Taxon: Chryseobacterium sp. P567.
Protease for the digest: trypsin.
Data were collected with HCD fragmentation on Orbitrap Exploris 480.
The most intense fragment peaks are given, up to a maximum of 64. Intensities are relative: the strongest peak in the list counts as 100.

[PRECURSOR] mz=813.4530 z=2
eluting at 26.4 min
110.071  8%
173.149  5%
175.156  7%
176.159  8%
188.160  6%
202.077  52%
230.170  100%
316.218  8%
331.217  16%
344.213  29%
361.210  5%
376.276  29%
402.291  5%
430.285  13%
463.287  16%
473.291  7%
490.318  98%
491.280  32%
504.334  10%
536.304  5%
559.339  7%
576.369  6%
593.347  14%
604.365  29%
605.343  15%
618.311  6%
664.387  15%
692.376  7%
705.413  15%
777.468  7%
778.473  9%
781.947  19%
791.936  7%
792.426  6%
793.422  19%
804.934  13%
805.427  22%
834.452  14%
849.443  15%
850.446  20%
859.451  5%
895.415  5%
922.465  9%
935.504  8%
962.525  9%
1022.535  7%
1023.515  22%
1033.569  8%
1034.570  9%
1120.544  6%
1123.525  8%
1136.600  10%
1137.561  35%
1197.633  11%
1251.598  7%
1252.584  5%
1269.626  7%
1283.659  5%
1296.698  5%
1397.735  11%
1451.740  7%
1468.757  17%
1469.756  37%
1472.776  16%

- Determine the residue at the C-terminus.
  K = lysine.

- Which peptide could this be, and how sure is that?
  [+229.1629]-TVYAIGAQGC[+57.0215]K[+229.1629] (probable)

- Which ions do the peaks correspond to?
    230.170 tag ion
  331.217 b1
  376.276 y1
  402.291 a2
  430.285 b2
  536.304 y2
  593.347 b3
  664.387 b4
  777.468 b5
  792.426 y5
  804.934 p-NH3++
  849.443 y6
  962.525 y7

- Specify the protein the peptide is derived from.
  Gliding motility-associated C-terminal domain-containing protein (EG352_22015, A0AAD1DX46, Chryseobacterium indologenes), residues 532 to 542 (not unique: other genes encoding it, 2).

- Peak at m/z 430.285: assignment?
  Ion: b2. m/z: 430.285. Corresponds to the first 2 residues (TV), charge 1+.

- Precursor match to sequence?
  The calculated m/z equals 813.4579; accordingly, the error equals -6.0 ppm.

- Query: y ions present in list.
  y1, y2, y5, y6 and y7.